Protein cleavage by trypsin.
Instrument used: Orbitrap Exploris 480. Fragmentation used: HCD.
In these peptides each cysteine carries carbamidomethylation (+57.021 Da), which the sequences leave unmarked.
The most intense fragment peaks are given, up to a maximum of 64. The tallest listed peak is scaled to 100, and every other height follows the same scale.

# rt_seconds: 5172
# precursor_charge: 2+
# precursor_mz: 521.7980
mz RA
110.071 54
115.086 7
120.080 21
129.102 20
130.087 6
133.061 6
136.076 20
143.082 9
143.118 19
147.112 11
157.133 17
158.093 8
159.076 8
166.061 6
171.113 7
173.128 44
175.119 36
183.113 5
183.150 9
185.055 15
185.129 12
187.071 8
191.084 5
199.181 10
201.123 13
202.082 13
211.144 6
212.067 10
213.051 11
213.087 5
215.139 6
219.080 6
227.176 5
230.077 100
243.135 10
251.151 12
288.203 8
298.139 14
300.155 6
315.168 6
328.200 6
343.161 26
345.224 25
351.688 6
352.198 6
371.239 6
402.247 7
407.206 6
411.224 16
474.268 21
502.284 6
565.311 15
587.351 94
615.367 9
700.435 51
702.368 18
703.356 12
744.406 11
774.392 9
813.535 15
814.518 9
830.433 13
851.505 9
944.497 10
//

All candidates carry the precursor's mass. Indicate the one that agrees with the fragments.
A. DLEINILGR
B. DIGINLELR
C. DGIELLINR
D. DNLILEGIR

Candidate D, DNLILEGIR.

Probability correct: 99%
Assigned peaks: b_2 (230.077); y_5 (587.351); y_6 (700.435); y_1 (175.119); b_3 (343.161); y_3 (345.224); y_4 (474.268); int. GI-CO (143.118); a_2 (202.082); b_2-NH3 (213.051); b_2-H2O (212.067); int. LE (243.135); int. LI-CO (199.181); int. EG-CO (159.076); y_2 (288.203); y_1-NH3 (158.093); int. EG (187.071); int. GI (171.113); int. LEG (300.155); a_3 (315.168); y_3-NH3 (328.200); int. LE-CO (215.139); int. LI (227.176)